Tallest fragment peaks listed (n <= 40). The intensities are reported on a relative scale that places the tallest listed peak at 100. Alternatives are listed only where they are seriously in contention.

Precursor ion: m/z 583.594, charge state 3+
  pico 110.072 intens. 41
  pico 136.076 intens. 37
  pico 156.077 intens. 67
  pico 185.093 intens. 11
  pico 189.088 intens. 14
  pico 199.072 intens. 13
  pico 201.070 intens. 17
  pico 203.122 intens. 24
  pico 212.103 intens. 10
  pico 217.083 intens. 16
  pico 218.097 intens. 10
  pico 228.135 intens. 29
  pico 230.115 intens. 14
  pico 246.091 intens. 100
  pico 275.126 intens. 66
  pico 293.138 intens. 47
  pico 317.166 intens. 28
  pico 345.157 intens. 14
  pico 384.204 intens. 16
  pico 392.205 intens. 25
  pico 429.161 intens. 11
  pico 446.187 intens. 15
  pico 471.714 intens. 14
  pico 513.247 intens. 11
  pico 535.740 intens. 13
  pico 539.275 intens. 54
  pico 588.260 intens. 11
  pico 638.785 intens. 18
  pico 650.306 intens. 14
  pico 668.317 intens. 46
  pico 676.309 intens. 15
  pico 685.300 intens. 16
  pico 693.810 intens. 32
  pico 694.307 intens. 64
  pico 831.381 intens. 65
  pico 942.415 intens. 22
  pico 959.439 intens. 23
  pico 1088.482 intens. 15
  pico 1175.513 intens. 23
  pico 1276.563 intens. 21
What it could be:
  GGMVQTSEQYEFVHH [high]
Theoretical neutral mass: 1747.7624 Da; Matched intensity: 91%; Organism: Homo sapiens; Precursor neutral mass: 1747.760 Da
Peak assignments: 156.077 (y1) | 293.138 (y2) | 392.205 (y3) | 539.275 (y4) | 668.317 (y5) | 831.381 (y6) | 959.439 (y7) | 1088.482 (y8) | 1175.513 (y9) | 588.260 (y9(2+)) | 1276.563 (y10) | 638.785 (y10(2+)) | 246.091 (b3) | 345.157 (b4) | 275.126 (y2-H2O) | 650.306 (y5-H2O) | 942.415 (y7-NH3) | 471.714 (y7-NH3(2+)) | 535.740 (y8-H2O(2+)) | 693.810 (y11-H2O(2+)) | 694.307 (y11-NH3(2+)) | 218.097 (a3) | 317.166 (a4) | 189.088 (int(TS)) | 199.072 (int(SE-H2O)) | 212.103 (int(QT-H2O)) | 217.083 (int(SE)) | 228.135 (int(VQ)) | 230.115 (int(QT)) | 384.204 (int(FVH)) | 446.187 (int(QTSE)) | 513.247 (int(EFVH)) | 110.072 (Imm-H) | 136.076 (Imm-Y)

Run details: The sample was sourced from Homo sapiens. Precursor fragmentation: HCD.